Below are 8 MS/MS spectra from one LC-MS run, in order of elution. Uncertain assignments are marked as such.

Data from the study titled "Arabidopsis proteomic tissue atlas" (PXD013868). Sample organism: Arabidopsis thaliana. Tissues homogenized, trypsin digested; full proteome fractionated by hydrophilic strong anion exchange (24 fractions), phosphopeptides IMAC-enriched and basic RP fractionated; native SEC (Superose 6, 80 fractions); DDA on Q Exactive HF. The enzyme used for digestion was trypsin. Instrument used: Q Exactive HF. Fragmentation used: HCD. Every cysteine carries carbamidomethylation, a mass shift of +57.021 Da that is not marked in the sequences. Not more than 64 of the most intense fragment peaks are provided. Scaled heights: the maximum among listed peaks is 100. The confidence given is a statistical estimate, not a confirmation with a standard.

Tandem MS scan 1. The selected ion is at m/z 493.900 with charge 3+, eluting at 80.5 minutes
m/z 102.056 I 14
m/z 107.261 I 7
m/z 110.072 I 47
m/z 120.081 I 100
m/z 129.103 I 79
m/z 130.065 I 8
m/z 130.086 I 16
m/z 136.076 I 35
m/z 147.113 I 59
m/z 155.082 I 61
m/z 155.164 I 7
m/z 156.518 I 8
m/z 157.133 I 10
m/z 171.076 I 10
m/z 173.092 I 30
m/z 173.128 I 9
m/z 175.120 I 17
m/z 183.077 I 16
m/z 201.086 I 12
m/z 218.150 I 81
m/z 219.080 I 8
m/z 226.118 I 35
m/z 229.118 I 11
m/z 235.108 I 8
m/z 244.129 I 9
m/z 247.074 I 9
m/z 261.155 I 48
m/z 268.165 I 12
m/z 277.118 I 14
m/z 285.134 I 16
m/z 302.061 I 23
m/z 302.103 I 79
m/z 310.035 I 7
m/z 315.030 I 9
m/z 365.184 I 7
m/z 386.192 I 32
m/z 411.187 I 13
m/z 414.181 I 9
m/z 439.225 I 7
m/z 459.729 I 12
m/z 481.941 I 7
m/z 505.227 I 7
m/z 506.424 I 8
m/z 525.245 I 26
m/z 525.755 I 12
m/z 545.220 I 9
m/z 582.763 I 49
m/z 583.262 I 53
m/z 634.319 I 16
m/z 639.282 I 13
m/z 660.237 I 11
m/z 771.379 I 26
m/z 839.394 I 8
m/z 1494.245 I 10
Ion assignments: 147.113 -> y1 +K, 261.155 -> y2 +N, 634.319 -> y5 +EMI, 771.379 -> y6 +H, 386.192 -> y6²⁺, 459.729 -> y7²⁺ +F, 525.245 -> y8²⁺ +M, 582.763 -> y9²⁺ +D, 201.086 -> b2 +EA, 129.103 -> y1-H2O, 130.086 -> y1-NH3, 244.129 -> y2-NH3, 183.077 -> b2-H2O, 411.187 -> b4-H2O, 102.056 -> a1, 173.092 -> a2, 219.080 -> internal DM-CO, 229.118 -> internal ID, 247.074 -> internal DM, 285.134 -> internal FH, 545.220 -> internal MFHE, 110.072 -> Imm-H, 120.081 -> Imm-F, 583.262 -> y9²⁺ M+1
Putative peptide: EAIDMFHEMINK isolated at M+2, probability 99%
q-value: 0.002
Protein's organism: Arabidopsis thaliana

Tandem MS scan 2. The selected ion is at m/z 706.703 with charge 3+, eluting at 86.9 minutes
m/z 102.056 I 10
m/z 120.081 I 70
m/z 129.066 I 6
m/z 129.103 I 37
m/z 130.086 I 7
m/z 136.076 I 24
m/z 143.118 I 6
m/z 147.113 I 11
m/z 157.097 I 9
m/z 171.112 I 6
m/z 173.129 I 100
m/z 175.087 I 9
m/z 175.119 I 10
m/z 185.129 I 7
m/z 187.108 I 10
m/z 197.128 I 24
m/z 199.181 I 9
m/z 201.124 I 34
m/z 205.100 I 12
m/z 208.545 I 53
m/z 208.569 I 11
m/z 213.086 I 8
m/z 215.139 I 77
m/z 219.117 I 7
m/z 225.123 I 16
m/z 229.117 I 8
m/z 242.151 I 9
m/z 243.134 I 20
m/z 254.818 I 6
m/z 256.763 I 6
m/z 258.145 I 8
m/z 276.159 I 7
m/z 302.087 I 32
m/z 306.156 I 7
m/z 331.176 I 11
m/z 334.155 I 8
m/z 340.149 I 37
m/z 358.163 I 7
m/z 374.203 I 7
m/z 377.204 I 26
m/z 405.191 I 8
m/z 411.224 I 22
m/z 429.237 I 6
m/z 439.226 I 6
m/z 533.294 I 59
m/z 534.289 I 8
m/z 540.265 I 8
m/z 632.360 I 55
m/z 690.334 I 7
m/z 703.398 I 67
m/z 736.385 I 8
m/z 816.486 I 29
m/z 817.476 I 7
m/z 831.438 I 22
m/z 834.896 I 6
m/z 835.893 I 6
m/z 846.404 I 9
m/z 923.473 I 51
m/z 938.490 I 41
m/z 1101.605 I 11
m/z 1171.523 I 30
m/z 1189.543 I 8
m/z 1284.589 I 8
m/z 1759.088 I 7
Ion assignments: 147.113 -> y1 +K, 276.159 -> y2 +E, 377.204 -> y3 +T, 533.294 -> y5 +GV, 632.360 -> y6 +V, 703.398 -> y7 +A, 816.486 -> y8 +L, 1101.605 -> y11 +GDI, 831.438 -> y15²⁺, 938.490 -> y17²⁺ +DV, 243.134 -> b2 +EI, 358.163 -> b3 +D, 1189.543 -> b10, 129.103 -> y1-H2O, 130.086 -> y1-NH3, 258.145 -> y2-H2O, 225.123 -> b2-H2O, 340.149 -> b3-H2O, 439.226 -> b4-H2O, 540.265 -> b5-H2O, 1171.523 -> b10-H2O, 102.056 -> a1, 215.139 -> a2, 143.118 -> internal AV-CO, 157.097 -> internal VG, 171.112 -> internal AV, 173.129 -> internal VT-CO, 185.129 -> internal LA, 201.124 -> internal VT, 229.117 -> internal ID, 331.176 -> internal W(+15.99)K, 429.237 -> internal IDVT
Putative peptide: EIDVTEW(+15.99)KGDILAVGVTEK, probability 70%

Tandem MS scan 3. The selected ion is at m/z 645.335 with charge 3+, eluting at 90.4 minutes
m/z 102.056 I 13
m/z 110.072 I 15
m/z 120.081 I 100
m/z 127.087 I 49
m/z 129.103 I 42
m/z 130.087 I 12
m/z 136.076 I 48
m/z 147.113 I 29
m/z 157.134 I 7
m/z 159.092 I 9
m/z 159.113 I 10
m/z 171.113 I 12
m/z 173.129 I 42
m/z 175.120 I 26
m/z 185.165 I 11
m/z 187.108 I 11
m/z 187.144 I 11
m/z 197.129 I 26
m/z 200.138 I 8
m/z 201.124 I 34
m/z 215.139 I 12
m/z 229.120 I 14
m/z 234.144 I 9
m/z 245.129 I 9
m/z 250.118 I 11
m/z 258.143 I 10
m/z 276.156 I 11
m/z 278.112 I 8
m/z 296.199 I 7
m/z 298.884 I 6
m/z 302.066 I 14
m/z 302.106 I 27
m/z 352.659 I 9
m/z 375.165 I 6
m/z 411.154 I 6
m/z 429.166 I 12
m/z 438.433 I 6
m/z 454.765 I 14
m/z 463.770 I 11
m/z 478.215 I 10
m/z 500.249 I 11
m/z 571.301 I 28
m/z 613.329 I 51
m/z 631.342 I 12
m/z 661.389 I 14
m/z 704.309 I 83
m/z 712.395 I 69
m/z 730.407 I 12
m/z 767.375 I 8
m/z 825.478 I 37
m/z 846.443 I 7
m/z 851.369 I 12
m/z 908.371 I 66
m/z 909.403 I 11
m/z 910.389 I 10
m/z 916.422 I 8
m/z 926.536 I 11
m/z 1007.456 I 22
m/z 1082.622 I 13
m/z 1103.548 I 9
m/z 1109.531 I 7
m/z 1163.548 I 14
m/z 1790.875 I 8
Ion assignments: 147.113 -> y1 +K, 276.156 -> y2 +E, 478.215 -> y4 +SD, 704.309 -> y6 +PE, 352.659 -> y6²⁺, 851.369 -> y7 +F, 1007.456 -> y9 +VG, 500.249 -> b4, 613.329 -> b5 +I, 712.395 -> b6 +V, 825.478 -> b7 +L, 926.536 -> b8 +T, 463.770 -> b8²⁺, 1082.622 -> b10 +VG, 129.103 -> y1-H2O, 130.087 -> y1-NH3, 258.143 -> y2-H2O, 127.087 -> b2-NH3²⁺, 454.765 -> b8-H2O²⁺, 173.129 -> internal TV-CO, 187.144 -> internal LT-CO, 197.129 -> internal LT-H2O, 201.124 -> internal TV, 215.139 -> internal LT, 229.120 -> internal LD, 245.129 -> internal FP, 102.056 -> Imm-E, 120.081 -> Imm-F
Putative peptide: RLDDIVLTVGFPESDEK isolated at M+1, probability 99%
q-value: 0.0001

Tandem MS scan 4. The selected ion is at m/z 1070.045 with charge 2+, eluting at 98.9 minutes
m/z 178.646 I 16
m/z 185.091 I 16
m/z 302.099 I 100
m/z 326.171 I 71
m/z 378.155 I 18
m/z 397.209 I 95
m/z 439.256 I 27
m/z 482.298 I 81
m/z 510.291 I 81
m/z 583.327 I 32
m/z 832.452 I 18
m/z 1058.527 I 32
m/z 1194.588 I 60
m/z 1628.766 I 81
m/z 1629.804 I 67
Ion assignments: 510.291 -> y4, 397.209 -> b3 +MKH, 326.171 -> internal DPL, 439.256 -> internal DPLI
Putative peptide: MKHESRASEVFDPLIYSK isolated at M+2, probability 35% or APLDLPDSATVADLQEAFHK isolated at M+1, probability 25%
The fragments do not clearly separate these candidates.

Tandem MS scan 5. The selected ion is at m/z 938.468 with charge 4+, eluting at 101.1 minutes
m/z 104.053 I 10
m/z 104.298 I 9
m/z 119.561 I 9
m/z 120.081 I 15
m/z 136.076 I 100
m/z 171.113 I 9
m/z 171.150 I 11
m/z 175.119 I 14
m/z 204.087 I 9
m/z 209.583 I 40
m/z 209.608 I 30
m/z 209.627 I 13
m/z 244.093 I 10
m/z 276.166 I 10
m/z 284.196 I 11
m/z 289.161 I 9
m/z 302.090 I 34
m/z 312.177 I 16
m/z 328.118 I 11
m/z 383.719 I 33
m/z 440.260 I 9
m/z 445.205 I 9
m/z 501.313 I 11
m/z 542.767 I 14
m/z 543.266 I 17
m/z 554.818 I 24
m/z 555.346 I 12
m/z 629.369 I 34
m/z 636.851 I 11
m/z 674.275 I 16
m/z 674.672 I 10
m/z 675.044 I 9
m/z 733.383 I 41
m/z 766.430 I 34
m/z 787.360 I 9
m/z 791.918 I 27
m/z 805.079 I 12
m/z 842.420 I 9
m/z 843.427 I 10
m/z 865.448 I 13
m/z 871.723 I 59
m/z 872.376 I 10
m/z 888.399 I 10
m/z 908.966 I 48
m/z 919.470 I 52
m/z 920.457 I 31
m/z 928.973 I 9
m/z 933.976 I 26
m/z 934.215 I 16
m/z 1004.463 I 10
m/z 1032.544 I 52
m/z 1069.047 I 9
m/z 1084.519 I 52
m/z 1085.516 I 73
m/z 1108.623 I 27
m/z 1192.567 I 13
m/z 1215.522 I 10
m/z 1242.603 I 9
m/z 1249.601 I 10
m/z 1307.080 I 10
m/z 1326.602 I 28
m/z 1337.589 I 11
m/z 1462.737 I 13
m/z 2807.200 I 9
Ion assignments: 175.119 -> y1 +R, 289.161 -> y2 +N, 501.313 -> y4 +VL, 629.369 -> y5 +Q, 766.430 -> y6 +H, 383.719 -> y6²⁺, 440.260 -> y7²⁺ +L, 1069.047 -> y19²⁺, 805.079 -> y21³⁺ +LY, 843.427 -> y22³⁺ +D, 1004.463 -> b10, 1337.589 -> b13 +AFD, 244.093 -> b3-H2O, 284.196 -> internal GLI, 120.081 -> Imm-F, 136.076 -> Imm-Y
Putative peptide: SSSSAAEIRDAFDLYDQDKNGLISASELHQVLNR isolated at M+1, probability 90%
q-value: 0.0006
Protein's organism: Arabidopsis thaliana

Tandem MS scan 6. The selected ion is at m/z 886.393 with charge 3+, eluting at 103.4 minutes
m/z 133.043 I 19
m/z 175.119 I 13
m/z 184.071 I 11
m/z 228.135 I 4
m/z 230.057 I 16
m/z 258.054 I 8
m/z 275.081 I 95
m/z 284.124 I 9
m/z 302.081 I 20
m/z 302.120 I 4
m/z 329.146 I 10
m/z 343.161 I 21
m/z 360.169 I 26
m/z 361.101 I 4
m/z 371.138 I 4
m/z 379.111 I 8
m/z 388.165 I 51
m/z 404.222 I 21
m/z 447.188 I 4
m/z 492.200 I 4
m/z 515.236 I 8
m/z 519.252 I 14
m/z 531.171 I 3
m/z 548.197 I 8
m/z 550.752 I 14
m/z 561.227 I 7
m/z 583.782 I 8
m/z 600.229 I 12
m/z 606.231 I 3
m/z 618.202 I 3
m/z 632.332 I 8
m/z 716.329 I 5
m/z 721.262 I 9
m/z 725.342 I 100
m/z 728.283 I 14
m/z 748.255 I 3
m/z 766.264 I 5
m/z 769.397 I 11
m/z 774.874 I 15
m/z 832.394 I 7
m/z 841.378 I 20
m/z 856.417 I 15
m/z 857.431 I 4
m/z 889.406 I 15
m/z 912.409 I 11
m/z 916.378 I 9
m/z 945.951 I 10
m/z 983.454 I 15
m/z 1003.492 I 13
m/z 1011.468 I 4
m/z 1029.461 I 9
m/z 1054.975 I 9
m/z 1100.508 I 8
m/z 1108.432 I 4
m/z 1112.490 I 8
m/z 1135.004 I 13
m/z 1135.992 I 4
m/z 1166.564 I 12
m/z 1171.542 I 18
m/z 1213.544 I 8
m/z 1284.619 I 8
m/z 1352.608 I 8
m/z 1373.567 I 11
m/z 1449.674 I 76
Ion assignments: 175.119 -> y1 +R, 404.222 -> y4 +ATG, 519.252 -> y5 +D, 632.332 -> y6 +L, 769.397 -> y7 +H, 856.417 -> y8 +S, 1003.492 -> y9 +F, 1166.564 -> y10 +Y, 583.782 -> y10²⁺, 1352.608 -> y12 +GE, 1449.674 -> y13 +P, 725.342 -> y13²⁺, 774.874 -> y14²⁺ +V, 832.394 -> y15²⁺ +D, 889.406 -> y16²⁺ +N, 945.951 -> y17²⁺ +L, 1011.468 -> y18²⁺ +M, 1054.975 -> y19²⁺ +S, 1135.004 -> y20²⁺ +C, 275.081 -> b2 +CN, 388.165 -> b3 +I, 548.197 -> b4 +C, 766.264 -> b6 +SM, 1108.432 -> b9 +LND, 716.329 -> y13-H2O²⁺, 258.054 -> b2-NH3, 371.138 -> b3-NH3, 531.171 -> b4-NH3, 618.202 -> b5-NH3, 748.255 -> b6-H2O, 133.043 -> a1, 360.169 -> a3, 228.135 -> internal NI, 284.124 -> internal PGE, 329.146 -> internal NDV, 343.161 -> internal LND, 361.101 -> internal CSM-H2O, 379.111 -> internal CSM, 447.188 -> internal PGEY
Putative peptide: CNICSMLNDVPGEYFSHLDATGR isolated at M+1, probability 99%
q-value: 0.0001

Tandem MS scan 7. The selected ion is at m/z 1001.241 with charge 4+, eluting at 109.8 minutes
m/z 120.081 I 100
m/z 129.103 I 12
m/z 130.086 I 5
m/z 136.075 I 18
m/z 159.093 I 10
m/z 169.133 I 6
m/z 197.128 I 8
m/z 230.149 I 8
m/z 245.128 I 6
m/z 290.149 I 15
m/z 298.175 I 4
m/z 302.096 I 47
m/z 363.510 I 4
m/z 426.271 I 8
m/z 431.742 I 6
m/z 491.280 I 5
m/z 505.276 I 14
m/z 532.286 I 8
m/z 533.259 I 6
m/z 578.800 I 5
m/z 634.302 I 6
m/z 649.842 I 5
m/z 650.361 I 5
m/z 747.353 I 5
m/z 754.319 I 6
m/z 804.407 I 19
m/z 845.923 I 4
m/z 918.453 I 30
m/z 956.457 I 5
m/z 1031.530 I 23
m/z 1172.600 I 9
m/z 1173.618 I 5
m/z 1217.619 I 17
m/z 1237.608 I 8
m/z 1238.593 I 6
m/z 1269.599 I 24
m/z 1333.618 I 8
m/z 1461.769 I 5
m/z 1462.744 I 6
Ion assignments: 533.259 -> y4, 634.302 -> y5 +T, 804.407 -> y7 +GL, 918.453 -> y8 +N, 1031.530 -> y9 +L, 1217.619 -> y10 +W, 1269.599 -> y21²⁺, 290.149 -> b3 +AAF, 649.842 -> b13²⁺, 1461.769 -> b14 +Y, 129.103 -> y1-H2O, 130.086 -> y1-NH3, 845.923 -> y14-NH3²⁺, 169.133 -> internal PV-CO, 197.128 -> internal PV, 230.149 -> internal TK, 245.128 -> internal FP, 298.175 -> internal PVT, 426.271 -> internal PVTK, 120.081 -> Imm-F, 136.075 -> Imm-Y, 159.093 -> Imm-W
Putative peptide: AAFPVTKPPGANFYPPDM(+15.99)DKMEFTLWLNGLTEEQK isolated at M+3, probability 45% or AAFPVTKPPGANFYPPDMDKM(+15.99)EFTLWLNGLTEEQK isolated at M+3, probability 45%
The fragments leave the site open.

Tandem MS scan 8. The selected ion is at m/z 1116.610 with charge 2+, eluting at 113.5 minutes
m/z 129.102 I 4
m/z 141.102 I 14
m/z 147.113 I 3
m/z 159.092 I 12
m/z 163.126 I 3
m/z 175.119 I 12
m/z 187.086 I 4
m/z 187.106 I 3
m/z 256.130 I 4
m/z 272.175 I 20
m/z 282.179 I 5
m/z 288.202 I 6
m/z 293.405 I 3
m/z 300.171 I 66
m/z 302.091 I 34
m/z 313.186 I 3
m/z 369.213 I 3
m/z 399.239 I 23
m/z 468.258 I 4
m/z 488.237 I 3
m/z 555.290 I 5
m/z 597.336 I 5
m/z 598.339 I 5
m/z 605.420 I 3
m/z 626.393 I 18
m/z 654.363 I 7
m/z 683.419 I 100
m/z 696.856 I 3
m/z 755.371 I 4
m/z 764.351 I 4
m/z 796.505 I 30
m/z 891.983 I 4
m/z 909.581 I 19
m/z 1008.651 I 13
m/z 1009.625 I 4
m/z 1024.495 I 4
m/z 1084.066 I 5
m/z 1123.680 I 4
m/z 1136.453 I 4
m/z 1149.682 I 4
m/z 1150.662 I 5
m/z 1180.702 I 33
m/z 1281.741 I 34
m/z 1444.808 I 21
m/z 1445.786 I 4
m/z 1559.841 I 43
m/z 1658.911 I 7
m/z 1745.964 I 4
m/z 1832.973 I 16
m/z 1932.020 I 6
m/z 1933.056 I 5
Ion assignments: 175.119 -> y1 +R, 288.202 -> y2 +L, 626.393 -> y5 +PQI, 683.419 -> y6 +G, 796.505 -> y7 +I, 909.581 -> y8 +L, 1008.651 -> y9 +V, 1123.680 -> y10 +D, 1180.702 -> y11 +G, 1281.741 -> y12 +T, 1444.808 -> y13 +Y, 1559.841 -> y14 +D, 1658.911 -> y15 +V, 1745.964 -> y16 +S, 1832.973 -> y17 +S, 1932.020 -> y18 +V, 300.171 -> b2 +LW, 399.239 -> b3 +V, 468.258 -> b4-H2O, 555.290 -> b5-H2O, 654.363 -> b6-H2O, 272.175 -> a2, 187.106 -> internal VS, 159.092 -> Imm-W
Putative peptide: LWVSSVDYTGDVLIGPQILR isolated at M+1, probability 99%
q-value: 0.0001